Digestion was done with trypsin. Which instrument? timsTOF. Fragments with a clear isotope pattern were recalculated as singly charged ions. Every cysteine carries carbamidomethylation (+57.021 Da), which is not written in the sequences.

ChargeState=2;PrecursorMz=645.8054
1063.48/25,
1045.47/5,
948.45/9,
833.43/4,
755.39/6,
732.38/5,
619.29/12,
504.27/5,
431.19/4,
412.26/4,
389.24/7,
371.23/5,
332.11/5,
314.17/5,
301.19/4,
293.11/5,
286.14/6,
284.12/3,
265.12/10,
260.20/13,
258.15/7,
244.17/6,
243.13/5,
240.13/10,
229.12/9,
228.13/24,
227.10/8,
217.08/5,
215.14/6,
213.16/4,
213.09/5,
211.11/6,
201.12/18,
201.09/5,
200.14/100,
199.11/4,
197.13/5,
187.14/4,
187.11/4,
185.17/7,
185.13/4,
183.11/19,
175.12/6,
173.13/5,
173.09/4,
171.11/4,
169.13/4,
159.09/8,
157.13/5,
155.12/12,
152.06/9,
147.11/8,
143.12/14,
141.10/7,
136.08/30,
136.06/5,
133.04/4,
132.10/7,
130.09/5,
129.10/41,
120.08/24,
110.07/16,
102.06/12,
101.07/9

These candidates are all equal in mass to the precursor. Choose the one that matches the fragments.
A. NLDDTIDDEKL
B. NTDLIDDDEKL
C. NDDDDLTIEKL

Choose A, NLDDTIDDEKL. The b and y ion matches total 10 for A, 5 for B and 3 for C.

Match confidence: 0.99
Fragment matches:
- 102.06: imm(E)
- 132.10: y1
- 200.14: a2
- 211.11: b2-NH3
- 228.13: b2
- 260.20: y2
- 332.11: DDT internal
- 371.23: y3-H2O
- 389.24: y3
- 504.27: y4
- 619.29: y5
- 732.38: y6
- 833.43: y7
- 948.45: y8
- 1045.47: y9-H2O
- 1063.48: y9